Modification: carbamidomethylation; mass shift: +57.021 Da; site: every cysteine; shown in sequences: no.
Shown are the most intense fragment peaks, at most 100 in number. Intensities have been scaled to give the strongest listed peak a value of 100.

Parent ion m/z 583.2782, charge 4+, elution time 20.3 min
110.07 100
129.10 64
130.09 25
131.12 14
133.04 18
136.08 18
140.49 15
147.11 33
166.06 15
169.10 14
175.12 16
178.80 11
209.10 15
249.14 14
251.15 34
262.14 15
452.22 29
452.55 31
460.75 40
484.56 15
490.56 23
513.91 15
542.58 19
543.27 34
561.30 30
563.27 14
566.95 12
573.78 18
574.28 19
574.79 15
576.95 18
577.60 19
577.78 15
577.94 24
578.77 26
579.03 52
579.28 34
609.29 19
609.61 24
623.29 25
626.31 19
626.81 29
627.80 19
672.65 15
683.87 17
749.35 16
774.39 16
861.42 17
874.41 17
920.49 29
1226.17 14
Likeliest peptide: ERSPRPQSFCHSSSISPQDK
Match probability: 90%
Mods: only the fixed ones; Precursor mass error: -1.4 ppm; Explained intensity: 44%; Backbone bonds with an ion: 7 of 19; Measured neutral mass: 2329.084 Da
Peak annotations: imm. H 110.07 | y1-H2O 129.10 | y1-NH3 130.09 | imm. C(cam) 133.04 | y1 147.11 | y2 262.14 | b4-H2O 452.22 | b12+++ 490.56 | b9++ 543.27 | y5 574.28 | parent-H2O++++ 578.77 | parent-NH3++++ 579.03 | parent-NH3++++ 13C 579.28 | b10++ 623.29 | y7 774.39 | y8 861.42

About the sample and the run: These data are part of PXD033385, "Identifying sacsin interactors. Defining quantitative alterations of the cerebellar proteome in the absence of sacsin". Species in the dataset: Homo sapiens and Mus musculus. enzyme=trypsin. Dissociation method: HCD.